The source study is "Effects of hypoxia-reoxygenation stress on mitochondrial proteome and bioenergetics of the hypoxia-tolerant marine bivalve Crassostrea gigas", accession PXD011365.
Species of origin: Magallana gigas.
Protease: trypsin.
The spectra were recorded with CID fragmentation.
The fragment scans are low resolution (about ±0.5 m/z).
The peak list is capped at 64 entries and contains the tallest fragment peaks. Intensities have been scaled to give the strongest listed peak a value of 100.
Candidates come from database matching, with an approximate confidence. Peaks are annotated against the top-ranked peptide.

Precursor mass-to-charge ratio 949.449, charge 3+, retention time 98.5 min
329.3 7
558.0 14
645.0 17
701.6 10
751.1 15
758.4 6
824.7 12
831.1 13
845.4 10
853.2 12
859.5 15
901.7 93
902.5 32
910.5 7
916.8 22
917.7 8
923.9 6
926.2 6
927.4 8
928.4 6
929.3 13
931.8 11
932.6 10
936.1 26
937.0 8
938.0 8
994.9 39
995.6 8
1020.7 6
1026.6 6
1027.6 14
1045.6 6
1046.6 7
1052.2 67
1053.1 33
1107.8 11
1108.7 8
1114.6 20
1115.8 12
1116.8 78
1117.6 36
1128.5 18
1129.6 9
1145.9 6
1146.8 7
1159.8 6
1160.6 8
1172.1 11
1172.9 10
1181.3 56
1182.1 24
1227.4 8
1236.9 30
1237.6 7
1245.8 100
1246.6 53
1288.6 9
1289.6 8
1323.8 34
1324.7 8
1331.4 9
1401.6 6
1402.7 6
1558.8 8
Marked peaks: y10 = 1128.5 | y11 = 1288.6 | y11++ = 645.0 | y12 = 1401.6 | y13++ = 751.1 | y14++ = 824.7 | y15++ = 853.2 | y16++ = 901.7 | y18++ = 994.9 | y19++ = 1052.2 | y20++ = 1116.8 | y21++ = 1181.3 | y22++ = 1245.8 | y22+++ = 831.1 | y24++ = 1323.8 | y25+++ = 916.8 | b8 = 859.5 | b10 = 1045.6 | b15 = 1558.8 | y8-NH3 = 927.4 | y17-H2O++ = 936.1 | y21-H2O++ = 1172.1 | b10-H2O = 1027.6 | a4 = 329.3 | a11 = 1114.6 | y12++ or y19+++ = 701.6 | y10 isotope = 1129.6 | y11 isotope = 1289.6 | y12 isotope = 1402.7
Top hit: VTGVEEEDVSPGFVLC[Carbamidomethyl]PSNSLC[Propionamide]HTAK (confidence 65%)
Measured neutral mass: 2845.325 Da